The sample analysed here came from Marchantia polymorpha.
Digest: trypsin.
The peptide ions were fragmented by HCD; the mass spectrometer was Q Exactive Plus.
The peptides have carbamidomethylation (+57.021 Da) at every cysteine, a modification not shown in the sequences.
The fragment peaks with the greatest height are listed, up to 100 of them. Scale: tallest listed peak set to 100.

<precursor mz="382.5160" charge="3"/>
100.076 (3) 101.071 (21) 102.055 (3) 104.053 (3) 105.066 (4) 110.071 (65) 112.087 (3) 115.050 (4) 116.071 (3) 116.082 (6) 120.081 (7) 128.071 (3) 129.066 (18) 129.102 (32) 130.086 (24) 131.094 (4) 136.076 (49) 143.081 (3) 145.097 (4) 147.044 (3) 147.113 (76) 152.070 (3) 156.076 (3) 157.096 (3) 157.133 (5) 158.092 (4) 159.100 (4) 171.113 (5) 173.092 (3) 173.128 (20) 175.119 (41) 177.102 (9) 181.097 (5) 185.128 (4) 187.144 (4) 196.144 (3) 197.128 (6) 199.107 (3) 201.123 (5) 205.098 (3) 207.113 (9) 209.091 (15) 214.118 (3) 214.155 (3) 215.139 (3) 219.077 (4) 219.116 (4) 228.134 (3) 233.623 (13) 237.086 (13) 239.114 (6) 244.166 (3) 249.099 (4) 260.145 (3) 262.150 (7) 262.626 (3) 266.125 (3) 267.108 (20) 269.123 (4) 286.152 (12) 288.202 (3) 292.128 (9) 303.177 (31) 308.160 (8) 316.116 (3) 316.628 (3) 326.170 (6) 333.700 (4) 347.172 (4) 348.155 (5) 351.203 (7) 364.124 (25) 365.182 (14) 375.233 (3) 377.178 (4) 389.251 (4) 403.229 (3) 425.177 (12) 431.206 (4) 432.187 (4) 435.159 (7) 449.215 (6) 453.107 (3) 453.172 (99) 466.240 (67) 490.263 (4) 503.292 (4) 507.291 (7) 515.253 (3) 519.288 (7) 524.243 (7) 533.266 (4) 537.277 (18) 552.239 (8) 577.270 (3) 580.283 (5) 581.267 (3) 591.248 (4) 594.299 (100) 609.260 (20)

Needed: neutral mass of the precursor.
Applying (m/z − 1.00728) × 3 yields 1144.526 Da.

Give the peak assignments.
- 594.299: y5
- 453.172: b4
- 466.240: y3
- 110.071: imm H
- 136.076: imm Y
- 175.119: y1
- 129.102: int. VG-28
- 303.177: y2
- 364.124: b3-18
- 101.071: imm Q
- 267.108: b2
- 609.260: b6
- 537.277: y4
- 129.066: int. GA
- 233.623: y3(2+)
- 425.177: a4
- 286.152: y2-17
- 292.128: int. YQ
- 552.239: b5
- 524.243: a5
- 435.159: b4-18
- 239.114: a2
- 449.215: y3-17
- 171.113: int. AV
- 249.099: b2-18
- 158.092: y1-17
- 591.248: b6-18
- 112.087: imm R-17
- 228.134: int. AVG
- 581.267: a6
- 577.270: y5-17
- 102.055: imm E
- 157.096: int. VG
- 316.116: int. EDA

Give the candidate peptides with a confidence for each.
1. HEDAVGAYQR 99%